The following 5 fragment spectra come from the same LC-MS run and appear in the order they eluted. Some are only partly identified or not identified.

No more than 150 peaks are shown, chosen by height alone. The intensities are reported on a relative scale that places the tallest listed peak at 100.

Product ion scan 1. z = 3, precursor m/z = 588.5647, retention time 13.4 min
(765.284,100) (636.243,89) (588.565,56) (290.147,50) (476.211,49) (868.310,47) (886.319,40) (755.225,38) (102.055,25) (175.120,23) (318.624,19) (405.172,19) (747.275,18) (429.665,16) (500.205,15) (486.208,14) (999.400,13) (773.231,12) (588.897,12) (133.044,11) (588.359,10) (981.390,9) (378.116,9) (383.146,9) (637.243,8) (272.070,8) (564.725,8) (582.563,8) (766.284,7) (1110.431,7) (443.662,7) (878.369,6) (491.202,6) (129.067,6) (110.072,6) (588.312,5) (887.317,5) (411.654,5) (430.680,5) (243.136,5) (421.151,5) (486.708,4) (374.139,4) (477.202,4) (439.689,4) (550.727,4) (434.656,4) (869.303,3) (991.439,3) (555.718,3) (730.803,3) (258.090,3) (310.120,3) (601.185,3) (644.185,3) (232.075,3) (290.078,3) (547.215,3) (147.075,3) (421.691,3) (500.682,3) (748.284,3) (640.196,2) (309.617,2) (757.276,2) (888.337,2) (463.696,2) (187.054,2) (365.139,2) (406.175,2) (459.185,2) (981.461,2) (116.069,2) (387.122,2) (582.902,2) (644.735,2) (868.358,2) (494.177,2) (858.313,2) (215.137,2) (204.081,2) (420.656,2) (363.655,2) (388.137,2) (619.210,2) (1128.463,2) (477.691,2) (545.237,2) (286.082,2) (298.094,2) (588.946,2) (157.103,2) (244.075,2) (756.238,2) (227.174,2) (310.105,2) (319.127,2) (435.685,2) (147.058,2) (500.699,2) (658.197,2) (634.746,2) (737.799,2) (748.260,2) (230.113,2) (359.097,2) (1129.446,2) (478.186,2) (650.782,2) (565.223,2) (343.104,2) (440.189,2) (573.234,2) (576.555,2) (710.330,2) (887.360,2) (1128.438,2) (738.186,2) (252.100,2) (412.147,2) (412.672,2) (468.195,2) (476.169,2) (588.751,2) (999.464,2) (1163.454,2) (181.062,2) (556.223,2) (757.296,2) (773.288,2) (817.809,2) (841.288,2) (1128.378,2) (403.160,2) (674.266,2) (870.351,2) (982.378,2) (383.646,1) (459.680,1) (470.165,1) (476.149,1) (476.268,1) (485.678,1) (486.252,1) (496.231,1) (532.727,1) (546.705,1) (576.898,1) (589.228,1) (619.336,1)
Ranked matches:
  EC(cam)C(pam)HGDLLEC(cam)ADDR [0.90]
Intensity explained: 80% | Order taken from the database: none
Marked peaks: 175.120 -> y1, 290.147 -> y2, 405.172 -> y3, 476.211 -> y4, 636.243 -> y5, 318.624 -> y5++, 765.284 -> y6, 383.146 -> y6++, 878.369 -> y7, 439.689 -> y7++, 991.439 -> y8, 496.231 -> y8++, 650.782 -> y11++, 737.799 -> y12++, 817.809 -> y13++, 290.078 -> b2, 601.185 -> b4, 658.197 -> b5, 773.231 -> b6, 387.122 -> b6++, 886.319 -> b7, 443.662 -> b7++, 999.400 -> b8, 500.205 -> b8++, 1128.463 -> b9, 564.725 -> b9++, 644.735 -> b10++, 459.185 -> y4-NH3, 619.210 -> y5-NH3, 309.617 -> y5-H2O++, 310.105 -> y5-NH3++, 747.275 -> y6-H2O, 748.260 -> y6-NH3, 374.139 -> y6-H2O++, 430.680 -> y7-H2O++, 545.237 -> y9-NH3++, 272.070 -> b2-H2O, 640.196 -> b5-H2O, 755.225 -> b6-H2O, 378.116 -> b6-H2O++, 868.310 -> b7-H2O, 434.656 -> b7-H2O++, 981.390 -> b8-H2O, 491.202 -> b8-H2O++, 1110.431 -> b9-H2O, 555.718 -> b9-H2O++, 102.055 -> a1, 582.563 -> parent-H2O+++, 588.565 -> parent+++, 204.081 -> int C(cam)A-CO, 215.137 -> int LE-CO, 227.174 -> int LL, 232.075 -> int C(cam)A, 243.136 -> int LE, 110.072 -> imm. H, 133.044 -> imm. C(cam), 319.127 -> y5++ isotope, 383.646 -> y6++ isotope, 406.175 -> y3 isotope, 440.189 -> y7++ isotope, 556.223 -> b9-H2O++ isotope, 565.223 -> b9++ isotope, 582.902 -> parent-H2O+++ isotope, 588.897 -> parent+++ isotope, 589.228 -> parent+++ 2nd isotope, 637.243 -> y5 isotope, 748.284 -> y6-H2O isotope, 766.284 -> y6 isotope, 887.317 -> b7 isotope

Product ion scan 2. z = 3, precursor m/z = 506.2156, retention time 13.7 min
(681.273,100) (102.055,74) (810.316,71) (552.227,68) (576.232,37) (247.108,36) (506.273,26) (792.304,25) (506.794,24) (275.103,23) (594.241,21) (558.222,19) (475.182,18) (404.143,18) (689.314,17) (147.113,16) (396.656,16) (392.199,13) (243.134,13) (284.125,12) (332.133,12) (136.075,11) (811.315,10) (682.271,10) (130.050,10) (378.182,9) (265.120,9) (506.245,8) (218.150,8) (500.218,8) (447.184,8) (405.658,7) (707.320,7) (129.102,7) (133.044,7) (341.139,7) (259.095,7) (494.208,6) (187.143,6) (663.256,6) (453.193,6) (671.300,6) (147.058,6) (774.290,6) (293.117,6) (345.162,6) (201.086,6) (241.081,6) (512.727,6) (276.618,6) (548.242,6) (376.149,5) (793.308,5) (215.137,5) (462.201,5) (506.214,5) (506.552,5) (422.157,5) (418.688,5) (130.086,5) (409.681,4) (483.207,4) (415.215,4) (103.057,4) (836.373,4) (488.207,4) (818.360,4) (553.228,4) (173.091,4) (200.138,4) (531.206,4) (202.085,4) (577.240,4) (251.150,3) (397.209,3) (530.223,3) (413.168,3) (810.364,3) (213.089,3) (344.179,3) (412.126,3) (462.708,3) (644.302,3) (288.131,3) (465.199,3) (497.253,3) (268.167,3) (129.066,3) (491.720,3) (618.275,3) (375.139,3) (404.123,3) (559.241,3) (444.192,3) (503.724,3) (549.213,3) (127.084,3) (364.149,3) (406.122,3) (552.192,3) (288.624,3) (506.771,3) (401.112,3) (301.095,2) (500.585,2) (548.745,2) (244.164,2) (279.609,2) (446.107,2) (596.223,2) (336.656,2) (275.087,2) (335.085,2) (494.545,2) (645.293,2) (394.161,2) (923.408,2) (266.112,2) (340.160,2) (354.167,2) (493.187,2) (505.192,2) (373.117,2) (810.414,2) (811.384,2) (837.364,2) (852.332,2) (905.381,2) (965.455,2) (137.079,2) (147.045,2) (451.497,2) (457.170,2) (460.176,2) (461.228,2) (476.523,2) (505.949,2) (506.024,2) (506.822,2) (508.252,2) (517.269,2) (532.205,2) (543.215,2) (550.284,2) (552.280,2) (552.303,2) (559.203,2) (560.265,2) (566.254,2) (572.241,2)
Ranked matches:
  EYEATLEEC(cam)C(pam)AK [0.90]
Intensity explained: 67% | Order taken from the database: E1-Y2
Marked peaks: 147.113 -> y1, 218.150 -> y2, 392.199 -> y3, 552.227 -> y4, 276.618 -> y4++, 681.273 -> y5, 341.139 -> y5++, 810.316 -> y6, 405.658 -> y6++, 923.408 -> y7, 462.201 -> y7++, 512.727 -> y8++, 548.242 -> y9++, 293.117 -> b2, 422.157 -> b3, 493.187 -> b4, 594.241 -> b5, 707.320 -> b6, 836.373 -> b7, 129.102 -> y1-H2O, 130.086 -> y1-NH3, 200.138 -> y2-H2O, 663.256 -> y5-H2O, 332.133 -> y5-H2O++, 792.304 -> y6-H2O, 396.656 -> y6-H2O++, 905.381 -> y7-H2O, 453.193 -> y7-H2O++, 503.724 -> y8-H2O++, 275.103 -> b2-H2O, 404.143 -> b3-H2O, 475.182 -> b4-H2O, 576.232 -> b5-H2O, 689.314 -> b6-H2O, 818.360 -> b7-H2O, 102.055 -> a1, 265.120 -> a2, 394.161 -> a3, 465.199 -> a4, 500.218 -> parent-H2O+++, 506.214 -> parent+++, 173.091 -> int AT, 201.086 -> int EA, 241.081 -> int EE-H2O, 243.134 -> int LE, 259.095 -> int EE, 335.085 -> int C(cam)C(pam), 344.179 -> int TLE, 364.149 -> int YEA, 406.122 -> int C(cam)C(pam)A, 532.205 -> int LEEC(cam), 133.044 -> imm. C(cam), 136.075 -> imm. Y, 103.057 -> a1 isotope, 137.079 -> imm. Y isotope, 506.552 -> parent+++ isotope, 548.745 -> y9++ isotope, 553.228 -> y4 isotope, 577.240 -> b5-H2O isotope, 682.271 -> y5 isotope, 793.308 -> y6-H2O isotope, 811.315 -> y6 isotope

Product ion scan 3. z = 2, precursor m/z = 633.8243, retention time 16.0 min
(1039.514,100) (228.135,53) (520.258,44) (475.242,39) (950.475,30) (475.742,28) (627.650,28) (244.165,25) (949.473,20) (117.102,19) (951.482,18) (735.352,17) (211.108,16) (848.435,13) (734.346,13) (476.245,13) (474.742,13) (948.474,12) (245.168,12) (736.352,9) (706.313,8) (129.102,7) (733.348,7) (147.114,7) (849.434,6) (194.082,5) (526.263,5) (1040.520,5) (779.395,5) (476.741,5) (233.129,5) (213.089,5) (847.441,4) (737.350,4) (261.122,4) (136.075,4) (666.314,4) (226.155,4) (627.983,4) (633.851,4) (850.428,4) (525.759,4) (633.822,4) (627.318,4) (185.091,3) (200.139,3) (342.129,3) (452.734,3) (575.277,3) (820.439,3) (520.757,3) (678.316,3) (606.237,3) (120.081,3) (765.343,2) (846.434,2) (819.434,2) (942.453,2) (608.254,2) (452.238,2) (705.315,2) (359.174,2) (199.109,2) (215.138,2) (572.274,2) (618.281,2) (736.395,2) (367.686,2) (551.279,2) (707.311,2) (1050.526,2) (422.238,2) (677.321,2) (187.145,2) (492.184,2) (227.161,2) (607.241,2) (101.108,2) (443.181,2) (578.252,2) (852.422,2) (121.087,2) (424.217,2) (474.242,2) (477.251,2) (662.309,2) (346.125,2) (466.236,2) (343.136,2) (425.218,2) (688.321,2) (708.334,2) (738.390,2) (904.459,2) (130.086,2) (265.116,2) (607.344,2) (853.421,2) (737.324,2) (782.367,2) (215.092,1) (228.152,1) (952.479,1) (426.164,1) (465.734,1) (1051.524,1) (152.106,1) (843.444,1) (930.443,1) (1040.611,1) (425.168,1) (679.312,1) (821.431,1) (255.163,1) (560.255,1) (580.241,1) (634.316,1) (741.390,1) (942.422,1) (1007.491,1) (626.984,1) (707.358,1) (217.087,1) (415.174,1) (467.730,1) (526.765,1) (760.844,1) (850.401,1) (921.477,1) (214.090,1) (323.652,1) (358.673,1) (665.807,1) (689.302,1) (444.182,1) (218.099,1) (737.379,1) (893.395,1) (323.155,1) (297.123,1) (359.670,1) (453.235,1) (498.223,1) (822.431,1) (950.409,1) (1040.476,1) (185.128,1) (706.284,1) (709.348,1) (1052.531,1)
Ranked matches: unidentified

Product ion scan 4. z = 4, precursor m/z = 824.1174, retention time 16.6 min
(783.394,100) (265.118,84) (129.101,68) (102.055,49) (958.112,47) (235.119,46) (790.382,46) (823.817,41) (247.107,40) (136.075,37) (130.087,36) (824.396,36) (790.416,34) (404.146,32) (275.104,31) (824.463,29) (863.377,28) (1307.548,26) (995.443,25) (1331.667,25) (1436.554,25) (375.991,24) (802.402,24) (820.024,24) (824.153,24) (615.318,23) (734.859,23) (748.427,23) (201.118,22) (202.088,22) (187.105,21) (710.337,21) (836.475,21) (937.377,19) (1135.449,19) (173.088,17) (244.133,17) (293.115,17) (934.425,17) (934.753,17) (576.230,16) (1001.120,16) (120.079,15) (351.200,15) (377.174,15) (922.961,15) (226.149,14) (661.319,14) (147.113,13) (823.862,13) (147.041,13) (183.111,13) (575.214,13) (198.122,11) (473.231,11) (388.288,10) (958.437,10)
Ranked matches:
  EYEATLEEC(pam)C(cam)AKDDPHAC(cam)YSTVFDKLK [0.35]
  something unlisted [0.65]
Marked peaks: 147.113 -> y1, 388.288 -> y3, 1331.667 -> y11, 734.859 -> y12++, 783.394 -> y13++, 820.024 -> y20+++, 934.425 -> y23+++, 958.112 -> y24+++, 1001.120 -> y25+++, 293.115 -> b2, 129.101 -> y1-H2O, 130.087 -> y1-NH3, 275.104 -> b2-H2O, 404.146 -> b3-H2O, 576.230 -> b5-H2O, 102.055 -> a1, 265.118 -> a2, 235.119 -> int PH, 120.079 -> imm. F, 136.075 -> imm. Y, 934.753 -> y23+++ isotope

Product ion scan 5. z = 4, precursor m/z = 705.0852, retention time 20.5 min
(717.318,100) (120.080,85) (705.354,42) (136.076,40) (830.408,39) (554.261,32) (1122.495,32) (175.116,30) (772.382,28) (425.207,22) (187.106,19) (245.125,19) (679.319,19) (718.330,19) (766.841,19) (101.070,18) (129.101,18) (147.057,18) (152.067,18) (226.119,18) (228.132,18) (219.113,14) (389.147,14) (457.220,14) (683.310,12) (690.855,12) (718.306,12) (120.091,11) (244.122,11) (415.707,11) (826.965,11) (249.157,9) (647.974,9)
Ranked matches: no reliable match

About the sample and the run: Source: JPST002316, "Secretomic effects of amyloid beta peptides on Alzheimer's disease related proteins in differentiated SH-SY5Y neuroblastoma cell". Sample organism: Homo sapiens. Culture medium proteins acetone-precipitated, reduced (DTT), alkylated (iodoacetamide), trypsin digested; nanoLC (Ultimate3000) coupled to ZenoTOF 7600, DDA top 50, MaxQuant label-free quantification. The sample: strain: SH-SY5Y; material: culture medium (secretome); treatment: none; medium: DMEM with 10% FBS; method: nanoLC ZenoTOF 7600 DDA. Protein cleavage by trypsin. Ion dissociation was performed by HCD.